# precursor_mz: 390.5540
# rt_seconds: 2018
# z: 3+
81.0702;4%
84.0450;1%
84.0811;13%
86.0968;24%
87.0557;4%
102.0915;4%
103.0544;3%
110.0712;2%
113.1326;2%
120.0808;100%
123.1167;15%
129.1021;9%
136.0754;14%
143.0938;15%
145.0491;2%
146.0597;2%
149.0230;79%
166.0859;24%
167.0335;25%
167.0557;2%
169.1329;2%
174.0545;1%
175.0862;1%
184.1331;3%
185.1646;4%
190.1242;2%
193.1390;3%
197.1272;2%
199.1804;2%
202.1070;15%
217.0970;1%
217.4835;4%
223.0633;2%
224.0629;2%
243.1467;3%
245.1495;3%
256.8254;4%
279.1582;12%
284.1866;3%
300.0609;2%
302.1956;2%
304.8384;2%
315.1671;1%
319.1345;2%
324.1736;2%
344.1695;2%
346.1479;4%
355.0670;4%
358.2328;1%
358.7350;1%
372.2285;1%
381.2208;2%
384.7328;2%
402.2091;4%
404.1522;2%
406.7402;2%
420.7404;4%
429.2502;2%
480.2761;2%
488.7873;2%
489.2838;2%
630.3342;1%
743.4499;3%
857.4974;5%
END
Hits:
#1 KVRPVYNFF (high)
Chemical formula: C58H84N14O12 | Error: +0.7 ppm | Matched intensity: 36% | Backbone bonds with an ion: 3 of 8 | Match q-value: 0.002 | Observed mass: 1168.640 Da | Order not fixed by the main ion series: K1-Y6
Interpreted peaks: {"imm(K-NH3)": 84.0811, "imm(N)": 87.0557, "imm(F)": 120.0808, "imm(Y)": 136.0754, "y1": 166.0859, "b6 2+": 372.2285, "b7-NH3 2+": 420.7404, "b7 2+": 429.2502, "b6": 743.4499, "b7": 857.4974}

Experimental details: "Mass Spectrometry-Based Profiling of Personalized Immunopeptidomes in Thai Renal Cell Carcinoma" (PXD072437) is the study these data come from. The sample was prepared from Homo sapiens. The sample: material: kidney tumour tissue; clinical group: renal cell carcinoma; extract: HLA class I immunopeptides (W6/32 immunoprecipitation); fraction: 6. The peptides under study were measured in the absence of a protease digestion step. Data were collected on Q Exactive HF.